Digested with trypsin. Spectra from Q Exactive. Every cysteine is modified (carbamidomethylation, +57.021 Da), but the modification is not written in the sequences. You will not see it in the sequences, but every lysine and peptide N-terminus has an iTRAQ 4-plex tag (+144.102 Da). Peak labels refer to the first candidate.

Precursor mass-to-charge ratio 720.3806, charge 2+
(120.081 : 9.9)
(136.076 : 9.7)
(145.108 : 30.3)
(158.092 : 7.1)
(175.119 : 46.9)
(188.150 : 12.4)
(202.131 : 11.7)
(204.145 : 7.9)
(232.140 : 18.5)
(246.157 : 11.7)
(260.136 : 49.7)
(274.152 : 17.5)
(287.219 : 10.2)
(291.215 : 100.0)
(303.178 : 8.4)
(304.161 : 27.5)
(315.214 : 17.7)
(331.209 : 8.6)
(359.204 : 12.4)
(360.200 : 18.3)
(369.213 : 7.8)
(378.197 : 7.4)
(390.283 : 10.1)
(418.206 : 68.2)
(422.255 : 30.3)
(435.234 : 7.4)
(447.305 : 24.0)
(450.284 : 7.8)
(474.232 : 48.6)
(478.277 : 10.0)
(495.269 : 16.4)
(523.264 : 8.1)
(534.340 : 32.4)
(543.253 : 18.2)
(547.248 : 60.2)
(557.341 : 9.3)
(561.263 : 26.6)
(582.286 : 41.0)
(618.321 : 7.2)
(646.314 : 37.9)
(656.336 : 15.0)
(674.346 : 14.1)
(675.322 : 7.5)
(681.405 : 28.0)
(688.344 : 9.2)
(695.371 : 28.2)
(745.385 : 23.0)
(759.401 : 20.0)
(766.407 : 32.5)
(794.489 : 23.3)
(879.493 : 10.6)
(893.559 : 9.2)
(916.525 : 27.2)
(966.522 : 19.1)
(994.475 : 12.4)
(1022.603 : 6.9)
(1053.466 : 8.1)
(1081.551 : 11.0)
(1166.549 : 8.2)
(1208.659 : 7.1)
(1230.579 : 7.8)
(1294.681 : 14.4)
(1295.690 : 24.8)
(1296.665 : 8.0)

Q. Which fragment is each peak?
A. 291.215 y1 +K; 422.255 y2 +M; 582.286 y3 +C; 695.371 y4 +L; 766.407 y5 +A; 879.493 y6 +L; 966.522 y7 +S; 1081.551 y8 +D; 260.136 b1 +D; 359.204 b2 +V; 474.232 b3 +D; 561.263 b4 +S; 674.346 b5 +L; 745.385 b6 +A; 543.253 b4-H2O; 656.336 b5-H2O; 232.140 a1; 331.209 a2; 145.108 whole tag

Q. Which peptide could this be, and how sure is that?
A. DVDSLALCMK 0.99